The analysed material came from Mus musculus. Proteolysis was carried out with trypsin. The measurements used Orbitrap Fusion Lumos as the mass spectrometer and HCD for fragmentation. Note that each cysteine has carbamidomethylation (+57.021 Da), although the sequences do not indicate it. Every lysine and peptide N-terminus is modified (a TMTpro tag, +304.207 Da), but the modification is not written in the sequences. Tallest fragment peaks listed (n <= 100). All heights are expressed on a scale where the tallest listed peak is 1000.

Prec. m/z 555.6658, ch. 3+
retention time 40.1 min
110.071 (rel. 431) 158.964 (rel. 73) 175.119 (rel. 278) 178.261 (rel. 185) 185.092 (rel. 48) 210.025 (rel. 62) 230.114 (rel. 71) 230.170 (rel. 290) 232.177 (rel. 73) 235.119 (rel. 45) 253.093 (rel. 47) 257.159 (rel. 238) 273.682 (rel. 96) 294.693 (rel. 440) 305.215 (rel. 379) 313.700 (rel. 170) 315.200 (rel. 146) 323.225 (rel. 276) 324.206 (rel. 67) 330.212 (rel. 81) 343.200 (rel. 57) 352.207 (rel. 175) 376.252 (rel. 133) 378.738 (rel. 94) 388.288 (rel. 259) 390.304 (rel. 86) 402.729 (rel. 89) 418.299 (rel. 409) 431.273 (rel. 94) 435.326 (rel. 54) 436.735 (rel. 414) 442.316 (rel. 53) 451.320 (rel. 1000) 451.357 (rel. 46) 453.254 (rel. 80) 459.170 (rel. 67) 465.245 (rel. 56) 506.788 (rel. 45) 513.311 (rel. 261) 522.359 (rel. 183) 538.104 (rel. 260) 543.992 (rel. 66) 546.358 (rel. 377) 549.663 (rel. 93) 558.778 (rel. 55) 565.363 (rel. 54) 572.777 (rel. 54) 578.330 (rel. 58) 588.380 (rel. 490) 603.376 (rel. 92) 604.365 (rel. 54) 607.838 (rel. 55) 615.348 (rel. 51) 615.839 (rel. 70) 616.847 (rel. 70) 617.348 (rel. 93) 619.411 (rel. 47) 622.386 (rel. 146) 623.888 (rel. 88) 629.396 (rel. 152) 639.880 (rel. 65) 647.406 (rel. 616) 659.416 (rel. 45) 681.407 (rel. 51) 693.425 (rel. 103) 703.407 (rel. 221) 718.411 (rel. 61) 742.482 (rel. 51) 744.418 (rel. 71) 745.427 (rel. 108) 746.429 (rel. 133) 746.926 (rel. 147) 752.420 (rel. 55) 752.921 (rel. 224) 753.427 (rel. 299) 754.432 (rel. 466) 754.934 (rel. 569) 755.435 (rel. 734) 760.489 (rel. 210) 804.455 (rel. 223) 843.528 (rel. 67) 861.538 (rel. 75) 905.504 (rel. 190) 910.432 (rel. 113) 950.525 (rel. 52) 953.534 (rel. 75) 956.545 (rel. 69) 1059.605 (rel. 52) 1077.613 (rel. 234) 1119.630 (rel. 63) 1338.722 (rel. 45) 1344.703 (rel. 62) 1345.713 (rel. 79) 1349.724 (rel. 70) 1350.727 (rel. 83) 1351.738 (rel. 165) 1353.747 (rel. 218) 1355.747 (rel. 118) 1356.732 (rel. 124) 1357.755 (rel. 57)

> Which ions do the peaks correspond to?
y1 451.320; y2 588.380; y2++ 294.693; y3 703.407; y3++ 352.207; y4 804.455; y4++ 402.729; y5 905.504; y5++ 453.254; y7 1119.630; b1 418.299; b2 546.358; b3 647.406; b4 760.489; b5 861.538; b7 1077.613; b8++ 607.838; y3-H2O++ 343.200; y8-H2O++ 615.348; y8-NH3++ 615.839; b3-H2O 629.396; b4-H2O 742.482; b5-H2O 843.528; b7-H2O 1059.605; a1 390.304; a3 619.411; p-H2O+++ 549.663; imm H 110.071; whole tag 305.215

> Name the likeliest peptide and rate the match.
IQTLTTDHK
Probability correct: 99%

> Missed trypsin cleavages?
Zero.

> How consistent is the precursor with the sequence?
Using the theoretical m/z of 555.6657, one obtains an error of +0.1 ppm.